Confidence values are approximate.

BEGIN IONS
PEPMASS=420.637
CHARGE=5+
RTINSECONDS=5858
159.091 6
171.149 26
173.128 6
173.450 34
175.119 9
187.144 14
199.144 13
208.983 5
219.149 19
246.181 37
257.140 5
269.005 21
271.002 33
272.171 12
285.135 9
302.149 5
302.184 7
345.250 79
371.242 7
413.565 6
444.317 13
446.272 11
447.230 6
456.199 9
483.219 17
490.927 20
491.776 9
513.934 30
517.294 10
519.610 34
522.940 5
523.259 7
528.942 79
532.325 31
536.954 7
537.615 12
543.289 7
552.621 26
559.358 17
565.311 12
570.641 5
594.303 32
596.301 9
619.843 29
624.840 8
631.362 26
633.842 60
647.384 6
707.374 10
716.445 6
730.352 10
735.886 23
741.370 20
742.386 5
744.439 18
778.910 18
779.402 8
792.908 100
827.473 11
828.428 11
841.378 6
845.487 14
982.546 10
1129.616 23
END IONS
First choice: TLRPYITHFHFGNAVVVK 0.99
Chemical formula: C100H151N27O23; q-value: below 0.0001; Protein match: Sugar phosphate isomerase/epimerase (ABID13_002833, A0A3E2VS48); Protein's organism: Enterocloster citroniae; Observed mass: 2098.149 Da; Stretches of unproven order: T1-R3, P4-Y5, V17-K18
Ions assigned: 792.908 = b13(2+), 345.250 = y3, 528.942 = b13(3+), 633.842 = b10(2+), 246.181 = y2, 171.149 = VV-CO internal, 552.621 = b14(3+), 631.362 = b5, 735.886 = b12(2+), 1129.616 = b9, 490.927 = b12(3+), 744.439 = b6, 845.487 = b7, 187.144 = a2, 199.144 = VV internal, 444.317 = y4, 565.311 = b9(2+), 828.428 = b14(2+), 827.473 = b7-H2O, 982.546 = b8, 707.374 = b11(2+), 456.199 = HFGN internal, 285.135 = HF internal, 491.776 = b8(2+), 624.840 = b10-H2O(2+), 371.242 = b3, 173.128 = y3(2+), 716.445 = a6, 257.140 = HF-CO internal

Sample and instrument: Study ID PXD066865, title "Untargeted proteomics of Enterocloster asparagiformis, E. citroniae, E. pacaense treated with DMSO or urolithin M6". Study of urolithin metabolism by gut Enterocloster species. Cultures of E. asparagiformis, E. citroniae and E. pacaense were treated with urolithin M6 or DMSO vehicle, and untargeted proteomics was used to find proteins induced by the urolithin, leading to a 10-hydroxy urolithin dehydroxylase operon (uxd). The sample: material: cell lysate; treatment: vehicle (DMSO); time: 4 h. Digest: trypsin. Mass spectrometer: Orbitrap Fusion.